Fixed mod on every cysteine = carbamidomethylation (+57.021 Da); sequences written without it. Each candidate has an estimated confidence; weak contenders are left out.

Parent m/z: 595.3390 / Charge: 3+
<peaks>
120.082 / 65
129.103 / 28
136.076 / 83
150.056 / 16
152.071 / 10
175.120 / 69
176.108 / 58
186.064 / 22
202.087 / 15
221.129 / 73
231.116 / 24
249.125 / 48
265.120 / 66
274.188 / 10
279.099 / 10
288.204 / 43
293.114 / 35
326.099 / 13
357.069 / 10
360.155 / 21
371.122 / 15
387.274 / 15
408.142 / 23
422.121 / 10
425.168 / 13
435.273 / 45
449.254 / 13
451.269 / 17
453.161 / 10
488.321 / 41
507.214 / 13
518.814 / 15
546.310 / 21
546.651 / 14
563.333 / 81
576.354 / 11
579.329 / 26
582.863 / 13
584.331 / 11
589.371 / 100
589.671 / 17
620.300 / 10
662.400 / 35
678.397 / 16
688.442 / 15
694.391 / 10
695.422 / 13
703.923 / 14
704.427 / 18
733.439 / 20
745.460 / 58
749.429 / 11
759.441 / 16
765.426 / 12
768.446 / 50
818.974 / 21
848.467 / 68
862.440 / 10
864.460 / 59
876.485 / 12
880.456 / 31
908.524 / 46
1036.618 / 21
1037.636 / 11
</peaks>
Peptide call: FTEELKKYGVTTLVR (secure, 99%)
Calculated monoisotopic mass: 1782.9880 Da; Explained intensity: 48%; Bonds covered: 14 of 14; From protein: Protein tyrosine phosphatase type IVA 2 (PTP4A2, Q12974); Position in protein: 30-44; Taxon: Homo sapiens; Precursor neutral mass: 1782.995 Da; Stretches of unproven order: none
Explained peaks: 120.08 immonium F; 136.08 immonium Y; 175.12 y1; 221.13 a2; 231.12 b2-H2O; 249.13 b2; 274.19 y2; 360.16 b3-H2O; 387.27 y3; 488.32 y4; 507.21 b4; 518.81 y9++; 582.86 y10++; 589.37 y5; 620.30 b5; 688.44 y6; 703.92 y12++; 704.43 y12++ M+1; 745.46 y7; 759.44 y13-H2O++; 768.45 y13++; 818.97 y14++; 876.49 b7; 908.52 y8; 1036.62 y9

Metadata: Source species: Homo sapiens. Protease used: trypsin. Tandem mass spectra were obtained by HCD.